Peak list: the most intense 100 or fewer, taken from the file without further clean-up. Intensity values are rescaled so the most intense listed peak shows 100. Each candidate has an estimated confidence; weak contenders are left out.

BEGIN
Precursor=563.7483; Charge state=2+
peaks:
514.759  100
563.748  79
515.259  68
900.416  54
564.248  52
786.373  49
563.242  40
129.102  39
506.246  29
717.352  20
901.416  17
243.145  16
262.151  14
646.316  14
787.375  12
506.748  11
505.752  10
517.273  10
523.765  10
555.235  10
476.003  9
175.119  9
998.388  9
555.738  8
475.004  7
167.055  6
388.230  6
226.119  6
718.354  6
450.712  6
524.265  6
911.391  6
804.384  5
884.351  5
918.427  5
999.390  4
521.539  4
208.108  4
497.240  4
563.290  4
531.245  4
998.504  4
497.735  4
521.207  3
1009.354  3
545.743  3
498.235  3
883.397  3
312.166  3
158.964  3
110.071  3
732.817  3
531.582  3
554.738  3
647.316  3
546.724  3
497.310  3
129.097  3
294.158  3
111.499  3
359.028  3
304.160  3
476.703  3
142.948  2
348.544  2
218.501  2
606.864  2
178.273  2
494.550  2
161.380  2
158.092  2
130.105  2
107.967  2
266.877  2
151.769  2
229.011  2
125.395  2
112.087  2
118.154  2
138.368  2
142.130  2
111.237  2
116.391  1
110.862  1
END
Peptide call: KNS(ph)AEENVR (0.99)
Mods: phosphorylation on S3
Formula: C41H72N15O20P
Bonds covered: 7 of 8
Measured neutral mass: 1125.482 Da
Order not shown by the fragments: N7-V8
Peak identities: 112.087 is R-NH3 immonium, 158.092 is y1-NH3, 175.119 is y1, 226.119 is b2-NH3, 243.145 is b2, 312.166 is b3-H3PO4, 388.230 is y3, 450.712 is y8-H3PO4^2, 514.759 is precursor-H3PO4^2, 515.259 is precursor-H3PO4^2 isotope, 517.273 is y4, 554.738 is precursor-H2O^2, 555.235 is precursor-NH3^2, 555.738 is precursor-NH3^2 isotope, 563.748 is precursor^2, 564.248 is precursor^2 isotope, 646.316 is y5, 647.316 is y5 isotope, 717.352 is y6, 718.354 is y6 isotope, 786.373 is y7-H3PO4, 787.375 is y7-H3PO4 isotope, 884.351 is y7, 900.416 is y8-H3PO4, 901.416 is y8-H3PO4 isotope, 998.388 is y8, 999.390 is y8 isotope

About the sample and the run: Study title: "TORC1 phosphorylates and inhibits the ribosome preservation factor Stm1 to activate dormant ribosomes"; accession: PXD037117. The study covers Saccharomyces cerevisiae and Homo sapiens. Recorded for this sample: extract: phosphopeptides (Fe(III)-IMAC enrichment). For these measurements the instrument was Orbitrap Fusion Lumos.